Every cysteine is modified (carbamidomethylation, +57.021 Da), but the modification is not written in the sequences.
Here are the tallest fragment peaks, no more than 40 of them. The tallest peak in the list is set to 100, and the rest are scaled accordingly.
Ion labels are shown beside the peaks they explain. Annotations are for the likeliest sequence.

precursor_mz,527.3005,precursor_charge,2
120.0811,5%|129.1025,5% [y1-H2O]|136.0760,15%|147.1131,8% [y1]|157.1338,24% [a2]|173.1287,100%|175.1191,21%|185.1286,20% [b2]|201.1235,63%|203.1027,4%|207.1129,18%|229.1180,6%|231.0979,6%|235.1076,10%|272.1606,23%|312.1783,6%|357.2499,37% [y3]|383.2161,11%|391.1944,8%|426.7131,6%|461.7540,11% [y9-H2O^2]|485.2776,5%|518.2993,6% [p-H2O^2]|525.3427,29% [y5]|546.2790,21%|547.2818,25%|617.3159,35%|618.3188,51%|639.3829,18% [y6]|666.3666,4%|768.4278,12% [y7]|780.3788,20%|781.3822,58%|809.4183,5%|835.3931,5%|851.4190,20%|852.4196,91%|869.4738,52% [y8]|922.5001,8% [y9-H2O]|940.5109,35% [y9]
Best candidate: IATENPAPLK, 99%
Calculated monoisotopic mass: 1052.5866 Da | Precursor error: -0.2 ppm | Matched intensity: 29% | Bonds covered: 7 of 9 | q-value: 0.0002 | Neutral mass: 1052.586 Da | Cleavage: one end was not made by the enzyme

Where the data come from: organism=Moorella thermoacetica ATCC 39073. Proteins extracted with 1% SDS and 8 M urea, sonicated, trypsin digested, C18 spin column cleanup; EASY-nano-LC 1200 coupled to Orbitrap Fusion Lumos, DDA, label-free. Sample conditions: strain: ATCC 39073. The proteins underwent trypsin digestion. For these measurements the instrument was Orbitrap Fusion Lumos and fragmentation was done by HCD.